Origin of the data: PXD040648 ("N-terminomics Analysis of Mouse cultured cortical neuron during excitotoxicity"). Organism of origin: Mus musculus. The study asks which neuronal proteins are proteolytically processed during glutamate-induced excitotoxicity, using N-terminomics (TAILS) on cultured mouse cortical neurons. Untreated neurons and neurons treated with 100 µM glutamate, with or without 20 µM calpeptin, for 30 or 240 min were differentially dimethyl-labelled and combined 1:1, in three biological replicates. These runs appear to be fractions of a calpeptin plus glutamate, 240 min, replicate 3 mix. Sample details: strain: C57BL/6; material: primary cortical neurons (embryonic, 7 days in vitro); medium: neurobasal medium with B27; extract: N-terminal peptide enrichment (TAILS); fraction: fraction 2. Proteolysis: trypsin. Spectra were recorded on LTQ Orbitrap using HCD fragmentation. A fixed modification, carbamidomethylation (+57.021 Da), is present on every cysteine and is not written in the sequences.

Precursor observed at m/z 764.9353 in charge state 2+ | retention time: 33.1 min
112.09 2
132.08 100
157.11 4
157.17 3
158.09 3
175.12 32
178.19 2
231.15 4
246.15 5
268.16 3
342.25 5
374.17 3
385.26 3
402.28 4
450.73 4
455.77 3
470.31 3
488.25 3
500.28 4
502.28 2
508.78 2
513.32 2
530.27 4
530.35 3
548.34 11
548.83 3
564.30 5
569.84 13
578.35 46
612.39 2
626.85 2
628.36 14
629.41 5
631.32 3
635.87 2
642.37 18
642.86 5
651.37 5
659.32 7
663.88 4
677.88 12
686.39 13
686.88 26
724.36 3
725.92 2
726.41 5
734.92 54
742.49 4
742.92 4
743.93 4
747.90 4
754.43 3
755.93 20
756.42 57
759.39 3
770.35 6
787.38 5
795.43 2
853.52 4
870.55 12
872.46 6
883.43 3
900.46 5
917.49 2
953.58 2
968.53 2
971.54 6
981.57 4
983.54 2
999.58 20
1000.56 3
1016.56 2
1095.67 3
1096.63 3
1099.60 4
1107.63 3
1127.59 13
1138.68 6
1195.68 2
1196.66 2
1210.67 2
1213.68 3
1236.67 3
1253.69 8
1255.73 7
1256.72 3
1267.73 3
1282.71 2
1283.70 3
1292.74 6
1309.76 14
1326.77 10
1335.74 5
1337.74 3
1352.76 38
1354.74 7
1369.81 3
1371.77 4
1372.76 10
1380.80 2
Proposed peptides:
- (+28.03)-MVDREQLVQK(+28.03)AR (confidence 0.90)
Mods: dimethylation on the N-terminus and dimethylation on K10
Explained intensity: 63%
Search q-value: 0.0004
Stretches of unproven order: M1-V2
Annotated peaks: {"112.09": "imm R-NH3", "132.08": "a1", "157.11": "y1-H2O", "158.09": "y1-NH3", "175.12": "y1", "231.15": "a2", "246.15": "y2", "374.17": "b3", "385.26": "y3-NH3", "402.28": "y3", "450.73": "b7++", "502.28": "a4", "513.32": "y4-NH3", "530.27": "b4", "530.35": "y4", "564.30": "b9++", "569.84": "y9-NH3++", "578.35": "y9++", "612.39": "y5-NH3", "626.85": "y10-H2O++", "629.41": "y5", "631.32": "a5", "635.87": "y10++", "642.37": "b10++", "659.32": "b5", "677.88": "b11++", "742.49": "y6", "755.93": "prec-H2O++", "756.42": "prec-NH3++", "759.39": "a6", "770.35": "b6-NH3", "787.38": "b6", "853.52": "y7-NH3", "870.55": "y7", "872.46": "a7", "883.43": "b7-NH3", "900.46": "b7", "999.58": "y8", "1099.60": "a9", "1127.59": "b9", "1138.68": "y9-NH3", "1253.69": "y10-NH3", "1283.70": "b10", "1337.74": "b11-NH3", "1352.76": "y11-NH3", "1354.74": "b11"}